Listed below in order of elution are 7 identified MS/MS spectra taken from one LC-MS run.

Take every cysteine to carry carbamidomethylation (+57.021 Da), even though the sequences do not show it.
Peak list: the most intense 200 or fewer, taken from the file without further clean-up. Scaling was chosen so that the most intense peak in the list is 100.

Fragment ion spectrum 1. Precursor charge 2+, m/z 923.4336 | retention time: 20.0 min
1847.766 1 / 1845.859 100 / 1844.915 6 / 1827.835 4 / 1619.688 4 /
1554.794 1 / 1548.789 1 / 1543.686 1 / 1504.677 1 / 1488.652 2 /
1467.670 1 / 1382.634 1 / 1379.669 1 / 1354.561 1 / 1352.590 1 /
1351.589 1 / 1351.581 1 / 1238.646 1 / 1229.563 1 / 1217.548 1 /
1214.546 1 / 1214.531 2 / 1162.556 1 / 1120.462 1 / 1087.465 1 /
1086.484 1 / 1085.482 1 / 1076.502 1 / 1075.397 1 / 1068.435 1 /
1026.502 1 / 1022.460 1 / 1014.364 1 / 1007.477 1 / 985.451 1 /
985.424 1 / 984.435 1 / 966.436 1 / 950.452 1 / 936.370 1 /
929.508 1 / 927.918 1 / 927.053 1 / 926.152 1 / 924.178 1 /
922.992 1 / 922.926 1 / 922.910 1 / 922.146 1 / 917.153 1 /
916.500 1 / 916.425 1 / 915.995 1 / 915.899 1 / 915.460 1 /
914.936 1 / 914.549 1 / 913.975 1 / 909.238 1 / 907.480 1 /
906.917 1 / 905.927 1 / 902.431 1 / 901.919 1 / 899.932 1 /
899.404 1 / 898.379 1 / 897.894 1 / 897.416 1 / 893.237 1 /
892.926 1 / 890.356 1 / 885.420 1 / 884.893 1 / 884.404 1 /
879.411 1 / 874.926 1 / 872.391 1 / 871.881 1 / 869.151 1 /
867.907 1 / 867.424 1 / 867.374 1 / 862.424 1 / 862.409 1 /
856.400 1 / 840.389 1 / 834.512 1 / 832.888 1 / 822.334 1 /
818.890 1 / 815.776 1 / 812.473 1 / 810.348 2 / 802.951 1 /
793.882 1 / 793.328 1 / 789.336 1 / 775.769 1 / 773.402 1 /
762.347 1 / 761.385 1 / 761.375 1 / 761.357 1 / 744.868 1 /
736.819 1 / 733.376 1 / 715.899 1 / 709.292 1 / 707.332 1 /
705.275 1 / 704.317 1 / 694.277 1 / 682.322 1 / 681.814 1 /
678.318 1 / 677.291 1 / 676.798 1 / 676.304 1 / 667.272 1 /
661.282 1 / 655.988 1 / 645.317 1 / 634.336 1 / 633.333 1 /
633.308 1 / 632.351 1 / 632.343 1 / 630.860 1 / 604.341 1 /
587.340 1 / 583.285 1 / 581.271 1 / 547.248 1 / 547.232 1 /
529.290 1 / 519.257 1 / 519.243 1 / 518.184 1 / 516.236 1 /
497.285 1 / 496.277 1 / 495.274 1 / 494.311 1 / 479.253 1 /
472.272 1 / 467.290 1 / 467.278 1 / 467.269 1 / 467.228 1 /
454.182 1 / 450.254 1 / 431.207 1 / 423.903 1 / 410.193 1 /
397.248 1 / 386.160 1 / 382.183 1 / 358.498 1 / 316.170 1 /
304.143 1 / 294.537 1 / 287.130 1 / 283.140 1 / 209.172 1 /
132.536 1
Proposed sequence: LIMHHETSGSATNYER
P(correct): 90%
Other possibilities: none found
Bond coverage: 10 of 15
Marked peaks:
parent 1845.859
y14 1619.688
y13 1488.652
y14(2+) 810.348
y11 1214.531
a5 604.341
y12 1351.581
b6 761.375
y12 M+1 1352.590
b4 495.274
y10 1085.482
y10 M+1 1086.484
y12(2+) 676.304
b5 632.343
b4 M+1 496.277
y4 581.271
a4 467.278
b13-NH3(2+) 681.814
b12(2+) 633.308
b4 M+2 497.285
y9 984.435
y8 897.416
y7 840.389
y3 467.228
b7 862.424
y9-H2O 966.436

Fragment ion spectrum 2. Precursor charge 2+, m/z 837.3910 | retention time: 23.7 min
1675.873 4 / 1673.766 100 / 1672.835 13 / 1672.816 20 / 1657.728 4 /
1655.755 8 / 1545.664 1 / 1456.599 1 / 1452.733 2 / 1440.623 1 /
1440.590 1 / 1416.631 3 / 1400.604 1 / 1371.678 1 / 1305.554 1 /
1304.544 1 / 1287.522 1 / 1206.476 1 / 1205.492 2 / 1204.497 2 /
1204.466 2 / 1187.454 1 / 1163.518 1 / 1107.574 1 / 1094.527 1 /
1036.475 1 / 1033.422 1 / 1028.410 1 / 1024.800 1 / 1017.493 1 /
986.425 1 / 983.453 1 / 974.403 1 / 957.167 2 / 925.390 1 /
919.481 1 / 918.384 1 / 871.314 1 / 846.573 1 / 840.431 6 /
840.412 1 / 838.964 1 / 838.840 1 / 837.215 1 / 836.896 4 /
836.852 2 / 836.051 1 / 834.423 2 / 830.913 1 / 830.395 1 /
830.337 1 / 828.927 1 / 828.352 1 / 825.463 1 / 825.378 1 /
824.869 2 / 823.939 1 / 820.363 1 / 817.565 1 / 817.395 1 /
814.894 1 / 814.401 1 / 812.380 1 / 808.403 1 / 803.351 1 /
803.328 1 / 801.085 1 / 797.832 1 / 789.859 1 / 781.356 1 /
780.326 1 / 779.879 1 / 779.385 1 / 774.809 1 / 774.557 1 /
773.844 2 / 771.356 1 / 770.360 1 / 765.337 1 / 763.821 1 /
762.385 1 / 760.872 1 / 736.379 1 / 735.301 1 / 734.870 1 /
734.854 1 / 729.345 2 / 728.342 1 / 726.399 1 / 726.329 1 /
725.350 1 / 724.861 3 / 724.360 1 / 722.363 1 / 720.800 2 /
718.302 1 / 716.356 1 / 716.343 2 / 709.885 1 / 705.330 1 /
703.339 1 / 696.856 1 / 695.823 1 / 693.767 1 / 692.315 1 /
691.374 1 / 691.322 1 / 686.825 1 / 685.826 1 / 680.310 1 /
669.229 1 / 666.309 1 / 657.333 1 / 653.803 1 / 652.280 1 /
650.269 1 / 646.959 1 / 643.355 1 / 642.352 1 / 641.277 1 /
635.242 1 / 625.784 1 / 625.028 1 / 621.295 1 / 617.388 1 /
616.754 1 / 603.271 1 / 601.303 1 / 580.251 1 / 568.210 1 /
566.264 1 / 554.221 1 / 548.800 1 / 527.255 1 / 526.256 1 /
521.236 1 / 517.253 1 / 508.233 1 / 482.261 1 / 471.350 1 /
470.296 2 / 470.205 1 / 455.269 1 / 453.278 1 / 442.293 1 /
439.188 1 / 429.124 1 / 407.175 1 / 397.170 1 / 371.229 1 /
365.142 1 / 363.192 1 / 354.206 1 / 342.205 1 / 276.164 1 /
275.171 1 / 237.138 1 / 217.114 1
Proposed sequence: KEIVGDNYNDYSEK
P(correct): 90%
Other possibilities: none found
Bond coverage: 9 of 13
Marked peaks:
parent 1673.766
y12 1416.631
y10 1204.466
b4 470.296
b3 371.229
y5 641.277
b6 642.352
y4 526.256
b9(2+) 517.253
y11(2+) 652.280
b3-NH3 354.206
b4-NH3 453.278
y3 363.192
y4-H2O 508.233
y13 1545.664
y7 918.384
y10-NH3 1187.454
y4 M+1 527.255

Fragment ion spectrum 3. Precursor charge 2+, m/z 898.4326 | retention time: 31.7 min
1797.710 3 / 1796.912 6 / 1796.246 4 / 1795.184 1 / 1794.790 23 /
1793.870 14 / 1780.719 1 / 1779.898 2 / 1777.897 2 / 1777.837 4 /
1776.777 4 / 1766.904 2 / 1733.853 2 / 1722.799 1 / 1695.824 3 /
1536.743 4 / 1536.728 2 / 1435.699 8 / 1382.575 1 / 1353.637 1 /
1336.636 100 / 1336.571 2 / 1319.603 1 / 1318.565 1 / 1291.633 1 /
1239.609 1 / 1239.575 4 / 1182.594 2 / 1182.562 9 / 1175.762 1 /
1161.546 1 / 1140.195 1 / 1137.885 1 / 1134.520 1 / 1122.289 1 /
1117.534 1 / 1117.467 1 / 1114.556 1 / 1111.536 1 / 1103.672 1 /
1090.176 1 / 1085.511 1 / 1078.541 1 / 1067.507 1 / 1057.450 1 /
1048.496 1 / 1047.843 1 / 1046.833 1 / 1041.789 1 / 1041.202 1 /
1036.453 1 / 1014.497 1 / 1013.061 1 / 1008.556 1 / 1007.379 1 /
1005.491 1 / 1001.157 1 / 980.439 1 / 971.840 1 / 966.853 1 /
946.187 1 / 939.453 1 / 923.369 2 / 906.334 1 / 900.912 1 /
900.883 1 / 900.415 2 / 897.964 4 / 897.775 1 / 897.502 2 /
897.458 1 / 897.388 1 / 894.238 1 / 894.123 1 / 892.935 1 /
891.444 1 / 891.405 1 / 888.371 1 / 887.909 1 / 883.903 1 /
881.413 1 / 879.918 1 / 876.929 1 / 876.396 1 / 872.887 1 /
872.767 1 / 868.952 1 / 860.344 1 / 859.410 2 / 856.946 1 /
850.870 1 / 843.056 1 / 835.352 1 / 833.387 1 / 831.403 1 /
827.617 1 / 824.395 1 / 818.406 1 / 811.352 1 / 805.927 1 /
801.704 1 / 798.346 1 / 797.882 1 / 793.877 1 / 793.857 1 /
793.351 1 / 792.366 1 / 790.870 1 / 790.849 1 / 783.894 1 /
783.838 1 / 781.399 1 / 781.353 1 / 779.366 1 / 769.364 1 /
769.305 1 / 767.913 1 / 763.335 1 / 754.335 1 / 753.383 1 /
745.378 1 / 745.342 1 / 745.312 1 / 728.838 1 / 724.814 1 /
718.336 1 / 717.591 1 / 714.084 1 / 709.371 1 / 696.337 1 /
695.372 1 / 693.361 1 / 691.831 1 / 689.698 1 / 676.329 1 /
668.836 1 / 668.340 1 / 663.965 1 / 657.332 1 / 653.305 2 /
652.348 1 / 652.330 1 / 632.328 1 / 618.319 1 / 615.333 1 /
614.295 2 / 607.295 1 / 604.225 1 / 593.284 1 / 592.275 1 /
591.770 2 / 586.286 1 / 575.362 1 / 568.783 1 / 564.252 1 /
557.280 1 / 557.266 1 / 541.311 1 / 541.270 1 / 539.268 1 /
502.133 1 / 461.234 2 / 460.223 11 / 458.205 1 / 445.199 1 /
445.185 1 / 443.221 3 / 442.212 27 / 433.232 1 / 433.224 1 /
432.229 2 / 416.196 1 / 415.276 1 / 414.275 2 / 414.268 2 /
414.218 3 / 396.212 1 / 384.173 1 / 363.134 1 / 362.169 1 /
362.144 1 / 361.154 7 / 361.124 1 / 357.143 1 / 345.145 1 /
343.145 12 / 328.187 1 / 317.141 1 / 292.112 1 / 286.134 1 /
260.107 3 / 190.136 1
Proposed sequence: CVTVPGPPENNGCPIGK
P(correct): 90%
Other possibilities: none found
Bond coverage: 10 of 16; Protein's organism: Chryseobacterium nematophagum
Marked peaks:
y13 1336.636
b4-H2O 442.212
b3-H2O 343.145
b4 460.223
y11 1182.562
y14 1435.699
b3 361.154
y15 1536.743
y12 1239.575
b2 260.107
a4 432.229
y4 414.268
y8 859.410
b6 614.295
b5-H2O 539.268
y13-NH3 1319.603
a4 M+1 433.232
int PGPPEN 592.275
y7 745.378
b5 557.280
b13 1382.575
y16(2+) 818.406
int PGPPEN M+1 593.284
y10-H2O 1067.507
y10 1085.511

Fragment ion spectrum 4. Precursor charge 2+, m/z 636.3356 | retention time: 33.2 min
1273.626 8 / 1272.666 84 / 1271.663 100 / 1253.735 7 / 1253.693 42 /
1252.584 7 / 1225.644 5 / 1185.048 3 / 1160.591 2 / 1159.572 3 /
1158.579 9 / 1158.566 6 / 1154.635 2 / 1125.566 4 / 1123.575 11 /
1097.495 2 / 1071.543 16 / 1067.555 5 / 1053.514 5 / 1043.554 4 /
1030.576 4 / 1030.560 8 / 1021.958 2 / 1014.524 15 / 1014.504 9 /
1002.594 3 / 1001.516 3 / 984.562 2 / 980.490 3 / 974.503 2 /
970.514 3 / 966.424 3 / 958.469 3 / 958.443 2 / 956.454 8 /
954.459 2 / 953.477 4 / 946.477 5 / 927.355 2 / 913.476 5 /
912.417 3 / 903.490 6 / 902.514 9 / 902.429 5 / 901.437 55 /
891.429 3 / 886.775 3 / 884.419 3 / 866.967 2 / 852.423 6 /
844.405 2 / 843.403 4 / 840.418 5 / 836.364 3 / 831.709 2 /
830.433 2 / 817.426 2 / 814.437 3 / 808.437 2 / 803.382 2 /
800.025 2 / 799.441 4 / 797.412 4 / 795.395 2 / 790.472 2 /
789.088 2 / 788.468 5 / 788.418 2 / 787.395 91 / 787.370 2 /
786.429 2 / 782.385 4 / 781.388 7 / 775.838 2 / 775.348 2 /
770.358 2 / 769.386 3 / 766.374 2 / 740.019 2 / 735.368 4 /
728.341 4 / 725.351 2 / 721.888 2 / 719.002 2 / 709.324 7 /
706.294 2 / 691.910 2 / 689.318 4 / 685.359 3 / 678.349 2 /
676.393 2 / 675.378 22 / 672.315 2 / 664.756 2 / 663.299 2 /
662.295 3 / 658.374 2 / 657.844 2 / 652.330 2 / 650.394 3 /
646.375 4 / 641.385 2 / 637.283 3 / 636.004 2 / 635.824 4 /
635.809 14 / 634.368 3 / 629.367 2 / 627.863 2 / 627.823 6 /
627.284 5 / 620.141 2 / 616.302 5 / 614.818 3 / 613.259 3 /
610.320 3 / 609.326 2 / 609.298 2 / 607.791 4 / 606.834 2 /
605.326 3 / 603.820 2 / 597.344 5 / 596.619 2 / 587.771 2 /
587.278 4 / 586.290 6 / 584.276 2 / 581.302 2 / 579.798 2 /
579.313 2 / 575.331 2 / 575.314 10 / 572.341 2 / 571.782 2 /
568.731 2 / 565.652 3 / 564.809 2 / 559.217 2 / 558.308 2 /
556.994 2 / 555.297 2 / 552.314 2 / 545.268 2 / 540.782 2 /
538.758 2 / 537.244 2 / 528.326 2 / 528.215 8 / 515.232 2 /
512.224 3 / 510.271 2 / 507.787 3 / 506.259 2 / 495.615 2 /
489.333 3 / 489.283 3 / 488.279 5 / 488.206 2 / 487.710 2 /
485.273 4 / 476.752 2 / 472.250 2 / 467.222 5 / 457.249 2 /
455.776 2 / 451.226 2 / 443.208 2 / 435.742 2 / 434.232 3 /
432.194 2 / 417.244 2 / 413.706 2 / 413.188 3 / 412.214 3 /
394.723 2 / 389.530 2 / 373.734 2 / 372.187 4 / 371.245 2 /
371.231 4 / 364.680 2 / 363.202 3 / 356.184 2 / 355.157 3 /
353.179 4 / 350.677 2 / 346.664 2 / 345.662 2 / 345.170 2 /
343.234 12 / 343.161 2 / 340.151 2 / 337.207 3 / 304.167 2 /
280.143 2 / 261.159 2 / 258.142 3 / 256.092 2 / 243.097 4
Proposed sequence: ISGINPDSALER
P(correct): 99%
Other possibilities: none found
Bond coverage: 9 of 11
Marked peaks:
parent 1271.663
y7 787.395
parent M+1 1272.666
y8 901.437
y10 1071.543
y9 1014.524
a4 343.234
y5 575.314
y11 1158.579
parent-NH3(2+) 627.823
y4 488.279
y10-H2O 1053.514
int SGIN 372.187
b4 371.231
b5 485.273
y7-H2O 769.386
y8-NH3 884.419
y4 M+1 489.283
b3 258.142
y11(2+) 579.798
y2 304.167
y8(2+) 451.226
y7-NH3 770.358
b8-H2O 766.374
y3 417.244

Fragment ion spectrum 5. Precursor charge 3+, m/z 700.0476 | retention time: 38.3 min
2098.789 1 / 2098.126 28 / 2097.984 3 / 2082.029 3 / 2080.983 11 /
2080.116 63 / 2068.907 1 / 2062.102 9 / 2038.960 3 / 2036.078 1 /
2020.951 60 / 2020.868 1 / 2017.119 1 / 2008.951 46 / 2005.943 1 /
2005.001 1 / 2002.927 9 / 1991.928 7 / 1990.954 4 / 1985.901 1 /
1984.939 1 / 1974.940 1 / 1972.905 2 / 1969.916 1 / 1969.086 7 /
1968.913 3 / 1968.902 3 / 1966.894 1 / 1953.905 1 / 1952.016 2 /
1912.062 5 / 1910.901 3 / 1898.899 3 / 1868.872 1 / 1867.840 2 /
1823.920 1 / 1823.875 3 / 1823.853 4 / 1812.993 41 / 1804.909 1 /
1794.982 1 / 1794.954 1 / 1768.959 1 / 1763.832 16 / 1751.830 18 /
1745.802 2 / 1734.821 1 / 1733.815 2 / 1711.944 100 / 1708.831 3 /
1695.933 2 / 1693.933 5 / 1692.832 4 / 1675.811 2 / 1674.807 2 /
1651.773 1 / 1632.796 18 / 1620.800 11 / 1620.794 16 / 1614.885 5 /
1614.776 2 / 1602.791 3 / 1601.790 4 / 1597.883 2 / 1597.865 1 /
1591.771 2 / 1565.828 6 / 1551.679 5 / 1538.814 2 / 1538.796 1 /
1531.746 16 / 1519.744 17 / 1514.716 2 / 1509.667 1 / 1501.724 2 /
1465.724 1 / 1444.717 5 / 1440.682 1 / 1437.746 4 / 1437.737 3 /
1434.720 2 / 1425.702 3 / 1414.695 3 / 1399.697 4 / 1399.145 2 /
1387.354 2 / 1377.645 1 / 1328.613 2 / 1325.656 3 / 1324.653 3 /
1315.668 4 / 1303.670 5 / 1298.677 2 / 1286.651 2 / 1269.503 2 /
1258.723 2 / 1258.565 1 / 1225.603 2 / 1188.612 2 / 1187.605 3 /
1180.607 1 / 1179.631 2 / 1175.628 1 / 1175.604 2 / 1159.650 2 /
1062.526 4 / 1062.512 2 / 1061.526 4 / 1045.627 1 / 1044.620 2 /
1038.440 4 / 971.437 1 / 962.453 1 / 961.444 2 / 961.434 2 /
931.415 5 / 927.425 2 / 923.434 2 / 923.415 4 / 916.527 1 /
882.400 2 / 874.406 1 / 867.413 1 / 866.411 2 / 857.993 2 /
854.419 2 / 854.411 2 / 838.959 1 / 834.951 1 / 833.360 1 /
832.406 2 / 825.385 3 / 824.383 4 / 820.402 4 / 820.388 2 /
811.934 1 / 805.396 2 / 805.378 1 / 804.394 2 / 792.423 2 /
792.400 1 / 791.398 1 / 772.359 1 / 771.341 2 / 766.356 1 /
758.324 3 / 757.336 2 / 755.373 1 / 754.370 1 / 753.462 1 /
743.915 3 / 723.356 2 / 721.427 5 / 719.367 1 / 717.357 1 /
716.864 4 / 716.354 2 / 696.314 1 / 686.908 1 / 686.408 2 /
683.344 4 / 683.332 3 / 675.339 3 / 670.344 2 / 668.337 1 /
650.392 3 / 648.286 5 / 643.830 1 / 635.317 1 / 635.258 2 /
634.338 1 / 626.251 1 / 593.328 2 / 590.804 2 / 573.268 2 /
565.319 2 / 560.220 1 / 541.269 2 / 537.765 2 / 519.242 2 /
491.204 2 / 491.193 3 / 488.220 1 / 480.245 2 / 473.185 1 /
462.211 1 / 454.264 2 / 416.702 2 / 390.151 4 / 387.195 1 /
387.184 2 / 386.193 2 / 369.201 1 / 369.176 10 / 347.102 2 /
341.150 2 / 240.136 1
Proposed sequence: EGVTPQDIVDKYHEVIKK
P(correct): 99%
Other possibilities: none found
Bond coverage: 14 of 17; Protein's organism: Chryseobacterium nematophagum
Marked peaks:
y14 1711.944
y15 1812.993
parent 2098.126
b4-H2O 369.176
y17 1969.086
y14-H2O 1693.933
y16 1912.062
y13 1614.885
b15-H2O 1692.832
y12(2+) 743.915
y13-NH3 1597.883
int PQD 341.150
y10 1258.723
b4 387.184
b17 1952.016
y11(2+) 686.408
y9 1159.650
y8 1044.620
y11(2+) M+1 686.908
y15-H2O 1794.982
b16 1823.920
y8 M+1 1045.627
y7 916.527
y6 753.462

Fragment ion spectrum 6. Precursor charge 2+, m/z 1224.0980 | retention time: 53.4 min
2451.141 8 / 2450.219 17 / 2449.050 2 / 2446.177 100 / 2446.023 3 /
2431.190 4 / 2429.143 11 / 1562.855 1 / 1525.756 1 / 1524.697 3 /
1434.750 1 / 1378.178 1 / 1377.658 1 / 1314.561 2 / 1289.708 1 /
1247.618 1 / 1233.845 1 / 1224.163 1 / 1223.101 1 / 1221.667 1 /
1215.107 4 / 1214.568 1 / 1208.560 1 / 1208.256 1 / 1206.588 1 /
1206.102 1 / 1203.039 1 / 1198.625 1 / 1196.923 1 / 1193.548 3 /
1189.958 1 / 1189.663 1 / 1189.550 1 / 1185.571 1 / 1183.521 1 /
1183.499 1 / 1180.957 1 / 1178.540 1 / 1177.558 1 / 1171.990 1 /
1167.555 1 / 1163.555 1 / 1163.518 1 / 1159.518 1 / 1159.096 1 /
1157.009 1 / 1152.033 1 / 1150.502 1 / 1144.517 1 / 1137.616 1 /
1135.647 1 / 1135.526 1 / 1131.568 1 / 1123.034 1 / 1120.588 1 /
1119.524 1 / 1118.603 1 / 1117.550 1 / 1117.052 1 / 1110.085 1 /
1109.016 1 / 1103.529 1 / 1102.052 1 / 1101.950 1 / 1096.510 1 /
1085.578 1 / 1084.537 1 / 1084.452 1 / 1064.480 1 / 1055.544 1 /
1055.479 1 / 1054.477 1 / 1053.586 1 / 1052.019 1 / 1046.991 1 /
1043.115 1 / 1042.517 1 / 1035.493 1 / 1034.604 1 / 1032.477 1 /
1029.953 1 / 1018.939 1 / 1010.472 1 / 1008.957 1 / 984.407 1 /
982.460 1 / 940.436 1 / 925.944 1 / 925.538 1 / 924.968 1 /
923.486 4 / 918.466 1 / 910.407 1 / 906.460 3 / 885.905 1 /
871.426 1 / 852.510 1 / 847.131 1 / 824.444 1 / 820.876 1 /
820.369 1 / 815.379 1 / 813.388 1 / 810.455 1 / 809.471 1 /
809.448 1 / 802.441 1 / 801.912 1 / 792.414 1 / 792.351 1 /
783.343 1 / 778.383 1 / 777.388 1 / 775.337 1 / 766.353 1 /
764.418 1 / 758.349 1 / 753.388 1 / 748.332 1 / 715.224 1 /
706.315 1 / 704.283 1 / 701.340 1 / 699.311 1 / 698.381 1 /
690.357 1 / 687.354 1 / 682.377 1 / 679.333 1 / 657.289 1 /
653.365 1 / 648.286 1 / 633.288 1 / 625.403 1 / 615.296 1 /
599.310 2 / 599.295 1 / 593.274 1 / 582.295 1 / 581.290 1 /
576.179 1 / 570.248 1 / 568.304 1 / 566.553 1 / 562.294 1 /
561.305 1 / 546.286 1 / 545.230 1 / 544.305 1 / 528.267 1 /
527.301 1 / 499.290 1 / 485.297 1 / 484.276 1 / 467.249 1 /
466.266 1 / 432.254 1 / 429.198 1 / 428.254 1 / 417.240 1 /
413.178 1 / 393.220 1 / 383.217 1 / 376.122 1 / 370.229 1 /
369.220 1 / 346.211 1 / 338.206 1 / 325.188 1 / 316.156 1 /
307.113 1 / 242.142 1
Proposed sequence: QILEDPLNPIMENYSEEGISR
P(correct): 90%
Other possibilities: none found
Bond coverage: 13 of 20
Marked peaks:
parent-H2O(2+) 1215.107
b8 923.486
y13 1524.697
b8-NH3 906.460
y11 1314.561
b5 599.310
b4-NH3 467.249
y19(2+) 1103.529
b5-H2O 581.290
b7 809.448
y8 940.436
y10 1183.521
y9 1054.477
y9 M+1 1055.479
y5 561.305
b7 M+1 810.455
b4 484.276
b5-H2O M+1 582.295
b6-NH3 679.333
b4-H2O 466.266
b7-NH3 792.414
b11-NH3 1247.618
b3-NH3 338.206
y18(2+) 1046.991
y17(2+) 982.460
y4 432.254
y7 777.388

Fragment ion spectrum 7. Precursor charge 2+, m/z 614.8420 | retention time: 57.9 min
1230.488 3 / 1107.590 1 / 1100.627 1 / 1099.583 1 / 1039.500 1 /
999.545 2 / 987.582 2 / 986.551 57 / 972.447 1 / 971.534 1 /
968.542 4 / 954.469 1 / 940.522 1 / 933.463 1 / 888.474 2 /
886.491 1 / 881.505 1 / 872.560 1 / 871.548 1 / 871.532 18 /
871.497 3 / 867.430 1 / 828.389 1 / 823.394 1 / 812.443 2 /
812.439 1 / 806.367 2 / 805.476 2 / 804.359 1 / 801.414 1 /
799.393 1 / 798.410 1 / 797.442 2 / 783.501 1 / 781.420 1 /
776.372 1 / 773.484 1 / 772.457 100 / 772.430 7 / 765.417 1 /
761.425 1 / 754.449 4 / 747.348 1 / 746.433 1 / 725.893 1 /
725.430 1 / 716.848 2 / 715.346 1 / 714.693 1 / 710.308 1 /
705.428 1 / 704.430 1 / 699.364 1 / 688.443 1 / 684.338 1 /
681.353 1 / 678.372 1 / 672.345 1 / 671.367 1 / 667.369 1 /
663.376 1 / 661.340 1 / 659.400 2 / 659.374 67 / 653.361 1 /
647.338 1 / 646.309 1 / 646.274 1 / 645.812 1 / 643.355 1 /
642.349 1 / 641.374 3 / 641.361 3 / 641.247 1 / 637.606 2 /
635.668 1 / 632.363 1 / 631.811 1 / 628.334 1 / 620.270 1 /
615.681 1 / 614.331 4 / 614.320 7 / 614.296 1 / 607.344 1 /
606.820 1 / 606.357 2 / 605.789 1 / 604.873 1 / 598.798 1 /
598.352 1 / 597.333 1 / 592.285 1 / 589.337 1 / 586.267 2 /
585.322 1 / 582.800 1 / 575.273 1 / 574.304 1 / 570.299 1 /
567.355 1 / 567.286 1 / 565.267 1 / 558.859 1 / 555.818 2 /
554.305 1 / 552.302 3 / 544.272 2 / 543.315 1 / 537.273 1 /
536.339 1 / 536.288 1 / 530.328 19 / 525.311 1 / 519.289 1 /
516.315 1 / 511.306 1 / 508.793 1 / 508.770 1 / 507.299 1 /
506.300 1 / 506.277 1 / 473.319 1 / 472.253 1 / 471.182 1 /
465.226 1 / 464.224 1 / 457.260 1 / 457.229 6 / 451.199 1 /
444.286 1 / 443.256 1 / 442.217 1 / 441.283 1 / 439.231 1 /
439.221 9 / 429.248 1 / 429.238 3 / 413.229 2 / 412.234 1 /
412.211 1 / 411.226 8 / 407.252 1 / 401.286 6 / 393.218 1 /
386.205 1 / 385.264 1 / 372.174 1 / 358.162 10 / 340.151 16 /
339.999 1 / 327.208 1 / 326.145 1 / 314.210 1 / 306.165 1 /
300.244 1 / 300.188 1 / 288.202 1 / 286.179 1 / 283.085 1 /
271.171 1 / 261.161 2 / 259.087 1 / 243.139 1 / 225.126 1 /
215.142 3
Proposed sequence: EIDVIEEILR
P(correct): 99%
Other possibilities: none found
Bond coverage: 7 of 9; Protein's organism: Chryseobacterium nematophagum
Marked peaks:
y6 772.457
y5 659.374
y8 986.551
y4 530.328
y7 871.532
b3-H2O 340.151
b3 358.162
b4-H2O 439.221
y3 401.286
b4 457.229
y6-H2O 754.449
y8-H2O 968.542
y5-H2O 641.361
a2 215.142
b5-H2O 552.302
a4 429.238
int IEE 372.174
b2-H2O 225.126
b6 699.364
b6-H2O 681.353
b2 243.139
y2 288.202
b7 828.389
a6 671.367
y5-NH3 642.349

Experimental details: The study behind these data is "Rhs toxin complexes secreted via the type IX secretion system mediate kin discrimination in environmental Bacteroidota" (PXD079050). The sample was obtained from Chryseobacterium nematophagum. Sample details: material: culture supernatant (secreted proteins); time: overnight culture; extract: TCA precipitation. Digested with trypsin. Instrument | timsTOF HT.